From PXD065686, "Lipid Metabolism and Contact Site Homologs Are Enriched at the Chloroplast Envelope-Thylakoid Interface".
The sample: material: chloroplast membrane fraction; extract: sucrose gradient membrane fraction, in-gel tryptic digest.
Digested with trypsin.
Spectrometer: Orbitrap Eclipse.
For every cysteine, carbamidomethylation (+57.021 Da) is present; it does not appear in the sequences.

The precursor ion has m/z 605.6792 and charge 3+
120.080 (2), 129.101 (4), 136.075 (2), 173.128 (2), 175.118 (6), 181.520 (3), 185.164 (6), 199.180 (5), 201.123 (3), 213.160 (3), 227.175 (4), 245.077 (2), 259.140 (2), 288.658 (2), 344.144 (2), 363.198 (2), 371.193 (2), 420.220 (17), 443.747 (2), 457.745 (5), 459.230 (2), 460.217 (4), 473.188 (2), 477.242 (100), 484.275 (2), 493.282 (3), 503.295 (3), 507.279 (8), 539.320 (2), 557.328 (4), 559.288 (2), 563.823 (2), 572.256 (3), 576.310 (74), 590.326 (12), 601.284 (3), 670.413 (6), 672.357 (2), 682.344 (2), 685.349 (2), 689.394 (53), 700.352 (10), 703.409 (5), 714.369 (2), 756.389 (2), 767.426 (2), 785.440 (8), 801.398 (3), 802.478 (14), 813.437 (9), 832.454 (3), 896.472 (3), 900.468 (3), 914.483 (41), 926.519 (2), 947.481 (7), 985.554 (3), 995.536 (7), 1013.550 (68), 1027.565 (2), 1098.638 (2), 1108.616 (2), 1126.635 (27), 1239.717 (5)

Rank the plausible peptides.
LSIKDIDEVILVGGSTR
Confidence: secure

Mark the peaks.
y1 = 175.118, y3 = 363.198, y4 = 420.220, y5 = 477.242, y6 = 576.310, y6²⁺ = 288.658, y7 = 689.394, y8 = 802.478, b2 = 201.123, b5 = 557.328, b6 = 670.413, b7 = 785.440, b8 = 914.483, b8²⁺ = 457.745, b9 = 1013.550, b9²⁺ = 507.279, b10 = 1126.635, b10²⁺ = 563.823, b11 = 1239.717, y2-NH3 = 259.140, y5-H2O = 459.230, y5-NH3 = 460.217, y6-NH3 = 559.288, b5-H2O = 539.320, b7-H2O = 767.426, b8-H2O = 896.472, b9-H2O = 995.536, b10-H2O = 1108.616, a2 = 173.128, a9 = 985.554, a10 = 1098.638, internal VI-CO = 185.164, internal IL-CO = 199.180, internal VI = 213.160, internal IL = 227.175, internal DE = 245.077, internal DID = 344.144, internal DIDE = 473.188
Probable co-eluting peptide: IEQLNSAIDEISSQLR [z=3] - b3 = 371.193, b4 = 484.275, y4 = 503.295, y5 = 590.326, b6 = 685.349, y6 = 703.409, b7 = 756.389, y7 = 832.454, y8 = 947.481